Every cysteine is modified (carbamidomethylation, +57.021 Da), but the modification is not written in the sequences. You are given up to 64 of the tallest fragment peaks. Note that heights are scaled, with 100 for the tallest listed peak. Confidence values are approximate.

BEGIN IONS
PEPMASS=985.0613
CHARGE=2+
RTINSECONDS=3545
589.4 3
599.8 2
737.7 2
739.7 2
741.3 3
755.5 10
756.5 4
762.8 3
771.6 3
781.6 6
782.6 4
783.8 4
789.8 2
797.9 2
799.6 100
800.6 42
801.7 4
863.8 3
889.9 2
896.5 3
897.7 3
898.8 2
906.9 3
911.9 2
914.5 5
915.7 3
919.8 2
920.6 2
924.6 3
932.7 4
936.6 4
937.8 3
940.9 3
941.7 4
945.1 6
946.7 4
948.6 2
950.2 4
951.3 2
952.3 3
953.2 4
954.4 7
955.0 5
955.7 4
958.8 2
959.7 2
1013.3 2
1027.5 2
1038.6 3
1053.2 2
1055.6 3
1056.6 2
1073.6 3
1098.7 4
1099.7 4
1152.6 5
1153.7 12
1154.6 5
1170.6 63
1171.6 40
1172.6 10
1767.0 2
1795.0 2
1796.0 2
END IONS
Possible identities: {"LSINTQNKRDPLTITVR": 0.90}
Mods: none; Calculated mass: 1968.1116 Da; Mass error: -1.8 ppm; Explained intensity: 65%; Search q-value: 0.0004; Species: Bos taurus; Order taken from the database: L1-R9, P11-L12, T13-V16
Ions assigned: 589.4 is y5, 781.6 is y7-18, 799.6 is y7, 800.6 is y7 isotope, 896.5 is y8-18, 914.5 is y8, 1038.6 is b9-17, 1055.6 is b9, 1056.6 is b9 isotope, 1152.6 is b10-18, 1153.7 is b10-17, 1154.6 is b10-17 isotope, 1170.6 is b10, 1171.6 is b10 isotope, 1767.0 is a16, 1795.0 is b16, 1796.0 is b16 isotope

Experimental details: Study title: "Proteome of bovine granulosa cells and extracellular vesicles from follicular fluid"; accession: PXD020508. Taxon: Bos taurus. The sample: material: follicular fluid extracellular vesicles; setting: small antral follicles 3-6 mm; extract: SDS-PAGE 10 bands, in-gel trypsin digest. The peptides result from digestion with trypsin. The instrument was LTQ Orbitrap Velos. Fragments were measured at unit resolution, so match them within 0.5 m/z.